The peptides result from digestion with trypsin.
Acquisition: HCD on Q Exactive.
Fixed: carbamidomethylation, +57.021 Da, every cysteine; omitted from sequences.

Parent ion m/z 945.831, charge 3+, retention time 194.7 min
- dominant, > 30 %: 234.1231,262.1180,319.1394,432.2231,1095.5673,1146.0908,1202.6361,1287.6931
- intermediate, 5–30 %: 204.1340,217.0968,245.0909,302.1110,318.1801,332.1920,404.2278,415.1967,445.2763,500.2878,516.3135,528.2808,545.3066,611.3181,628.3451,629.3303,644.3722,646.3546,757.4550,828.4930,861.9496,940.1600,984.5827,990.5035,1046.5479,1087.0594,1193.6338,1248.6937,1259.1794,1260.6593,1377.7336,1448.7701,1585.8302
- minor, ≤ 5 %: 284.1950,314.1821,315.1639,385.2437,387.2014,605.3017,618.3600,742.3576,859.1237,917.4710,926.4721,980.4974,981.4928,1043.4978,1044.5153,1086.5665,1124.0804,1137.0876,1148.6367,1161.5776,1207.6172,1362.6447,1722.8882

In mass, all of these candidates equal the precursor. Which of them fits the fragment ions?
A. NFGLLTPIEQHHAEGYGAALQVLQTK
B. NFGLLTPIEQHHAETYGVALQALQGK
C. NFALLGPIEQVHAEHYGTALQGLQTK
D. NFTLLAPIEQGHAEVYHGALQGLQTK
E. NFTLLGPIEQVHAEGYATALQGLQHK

Answer: B
b and y ion matches: 17 for A, 25 for B, 2 for C, 3 for D and 8 for E.

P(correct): 99%
Peak annotations:
y2: 204.13
y3: 332.19
y4: 445.28
y5: 516.31
y6: 644.37
y7: 757.46
y8: 828.49
y10: 984.58
y12: 1248.69
y13: 1377.73
y14: 1448.77
y15: 1585.83
y16: 1722.89
y16^2+: 861.95
y18^2+: 990.50
y20^2+: 1095.57
y21^2+: 1146.09
y22^2+: 1202.64
y23^2+: 1259.18
y24^2+: 1287.69
b2: 262.12
b3: 319.14
b4: 432.22
b5: 545.31
b6: 646.35
y3-H2O: 314.18
y3-NH3: 315.16
y17-NH3^2+: 917.47
y18-H2O^2+: 981.49
y20-H2O^2+: 1086.57
y20-NH3^2+: 1087.06
y21-H2O^2+: 1137.09
y22-H2O^2+: 1193.63
b2-NH3: 245.09
b3-NH3: 302.11
b4-NH3: 415.20
b5-NH3: 528.28
b6-H2O: 628.35
b6-NH3: 629.33
a2: 234.12
a4: 404.23
a6: 618.36
precursor-NH3^3+: 940.16
int(GLL): 284.20
int(FGL): 318.18
int(GLLT): 385.24
int(PIEQH): 605.30
int(PIEQHH): 742.36